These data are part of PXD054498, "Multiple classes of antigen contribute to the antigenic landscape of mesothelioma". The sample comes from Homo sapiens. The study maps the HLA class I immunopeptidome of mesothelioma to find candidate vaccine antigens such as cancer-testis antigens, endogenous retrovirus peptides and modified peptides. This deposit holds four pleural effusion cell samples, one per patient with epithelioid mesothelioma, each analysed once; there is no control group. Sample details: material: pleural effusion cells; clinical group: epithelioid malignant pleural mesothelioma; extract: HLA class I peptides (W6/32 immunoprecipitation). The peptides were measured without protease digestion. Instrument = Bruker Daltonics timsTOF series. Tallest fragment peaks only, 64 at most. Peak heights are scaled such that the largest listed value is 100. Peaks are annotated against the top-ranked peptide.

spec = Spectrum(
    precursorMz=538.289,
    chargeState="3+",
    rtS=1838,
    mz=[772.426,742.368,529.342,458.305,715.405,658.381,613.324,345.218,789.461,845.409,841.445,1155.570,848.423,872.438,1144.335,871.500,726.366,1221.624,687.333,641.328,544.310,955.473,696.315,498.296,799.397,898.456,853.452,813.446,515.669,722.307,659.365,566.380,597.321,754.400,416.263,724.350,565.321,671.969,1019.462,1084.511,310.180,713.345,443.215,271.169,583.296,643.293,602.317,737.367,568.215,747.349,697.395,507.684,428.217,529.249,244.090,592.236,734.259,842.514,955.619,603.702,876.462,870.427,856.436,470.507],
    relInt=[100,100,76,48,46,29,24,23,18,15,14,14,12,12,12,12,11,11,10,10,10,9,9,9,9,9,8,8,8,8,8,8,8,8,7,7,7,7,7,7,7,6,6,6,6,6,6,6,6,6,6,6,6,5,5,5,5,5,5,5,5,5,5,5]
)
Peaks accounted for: 345.218 (y3); 458.305 (y4); 529.342 (y5); 658.381 (y6); 715.405 (y7); 772.426 (y8); 871.500 (y9); 498.296 (b5); 613.324 (b6); 742.368 (b7); 841.445 (b8); 898.456 (b9); 955.473 (b10); 1084.511 (b11); 1155.570 (b12); 271.169 (y2-NH3); 697.395 (y7-H2O); 754.400 (y8-H2O); 724.350 (b7-H2O); 813.446 (a8); 244.090 (internal-GGE); 428.217 (internal-VNVD); 443.215 (internal-VDEV)
Putative peptide: GKVNVDEVGGEALGRL (confidence 99%)
Modifications: none
Calculated monoisotopic mass: 1611.8580 Da
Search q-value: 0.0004
Species: Homo sapiens
Measured neutral mass: 1611.845 Da
Residues the ladder does not order: G1-V5, G14-L16